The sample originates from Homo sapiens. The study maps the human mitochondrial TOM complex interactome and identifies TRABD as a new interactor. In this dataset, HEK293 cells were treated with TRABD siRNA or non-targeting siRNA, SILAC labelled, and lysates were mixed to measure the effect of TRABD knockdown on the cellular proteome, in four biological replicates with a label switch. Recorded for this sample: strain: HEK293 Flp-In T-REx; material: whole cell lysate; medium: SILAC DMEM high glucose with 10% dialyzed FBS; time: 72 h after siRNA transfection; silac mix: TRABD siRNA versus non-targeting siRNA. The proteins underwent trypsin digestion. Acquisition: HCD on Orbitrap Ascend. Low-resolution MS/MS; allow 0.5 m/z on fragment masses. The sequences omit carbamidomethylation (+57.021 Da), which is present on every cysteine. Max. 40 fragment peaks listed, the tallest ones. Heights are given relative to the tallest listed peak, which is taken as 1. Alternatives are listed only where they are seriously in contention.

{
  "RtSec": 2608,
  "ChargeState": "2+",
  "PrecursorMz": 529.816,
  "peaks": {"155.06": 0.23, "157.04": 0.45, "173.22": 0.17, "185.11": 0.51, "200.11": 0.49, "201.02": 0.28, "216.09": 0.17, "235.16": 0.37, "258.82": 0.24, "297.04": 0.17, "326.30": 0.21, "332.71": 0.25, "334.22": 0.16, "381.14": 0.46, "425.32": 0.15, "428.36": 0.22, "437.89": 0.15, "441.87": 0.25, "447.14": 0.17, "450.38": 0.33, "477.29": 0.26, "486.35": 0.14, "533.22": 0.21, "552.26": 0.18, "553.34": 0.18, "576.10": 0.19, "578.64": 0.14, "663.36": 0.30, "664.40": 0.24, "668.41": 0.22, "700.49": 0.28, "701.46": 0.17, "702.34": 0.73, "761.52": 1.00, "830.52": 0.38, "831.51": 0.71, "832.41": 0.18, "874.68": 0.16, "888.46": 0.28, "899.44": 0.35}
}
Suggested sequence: ALLPHVLCK(+8)
Certainty: firm, 98%
Not ruled out: none found
Mods: a heavy SILAC label on K9 | Calculated monoisotopic mass: 1057.6198 Da | Share of listed intensity explained: 31% | Precursor neutral mass: 1057.617 Da | Order not shown by the fragments: A1-L2, H5-V6, L7-C8
Fragment annotation:
  761.52 y6
  185.11 b2
  381.14 y6++
  157.04 a2
  332.71 y5++
  155.06 y1
  428.36 y3
  297.04 y2-H2O
  874.68 y7
  437.89 y7++